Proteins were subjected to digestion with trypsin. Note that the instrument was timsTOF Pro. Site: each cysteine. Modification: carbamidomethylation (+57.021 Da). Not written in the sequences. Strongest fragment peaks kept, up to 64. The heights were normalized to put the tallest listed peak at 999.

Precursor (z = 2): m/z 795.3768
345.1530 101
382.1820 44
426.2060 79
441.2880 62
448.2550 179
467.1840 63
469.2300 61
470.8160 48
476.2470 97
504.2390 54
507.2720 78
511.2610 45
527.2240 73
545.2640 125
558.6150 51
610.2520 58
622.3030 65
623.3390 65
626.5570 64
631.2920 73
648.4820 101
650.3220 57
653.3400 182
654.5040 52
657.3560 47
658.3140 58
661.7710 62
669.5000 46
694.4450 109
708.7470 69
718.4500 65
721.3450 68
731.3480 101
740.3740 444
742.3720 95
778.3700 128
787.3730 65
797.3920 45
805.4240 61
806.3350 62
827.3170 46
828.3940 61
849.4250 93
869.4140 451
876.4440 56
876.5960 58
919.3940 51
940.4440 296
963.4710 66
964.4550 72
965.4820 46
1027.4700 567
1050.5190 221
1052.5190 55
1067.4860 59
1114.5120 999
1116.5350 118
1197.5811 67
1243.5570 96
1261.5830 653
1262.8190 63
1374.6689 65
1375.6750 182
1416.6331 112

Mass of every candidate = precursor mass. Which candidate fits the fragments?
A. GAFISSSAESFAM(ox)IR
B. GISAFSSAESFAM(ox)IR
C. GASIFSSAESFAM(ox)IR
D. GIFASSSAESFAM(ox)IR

Selected: C, GASIFSSAESFAM(ox)IR. b and y ions with a match: 10 for A, 11 for B, 13 for C and 9 for D.

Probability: 99%
Fragment annotation:
426.21: y7-H2O++
448.26: a5+
476.25: b5+
545.26: b6-H2O+
631.29: y11++
650.32: b7+
653.34: y5+
721.35: b8+
731.35: y13++
740.37: y6+
869.41: y7+
919.39: b10-H2O+
940.44: y8+
1027.47: y9+
1050.52: y10-CH4SO+
1114.51: y10+
1197.58: y11-CH4SO+
1243.56: y11-H2O+
1261.58: y11+
1374.67: y12+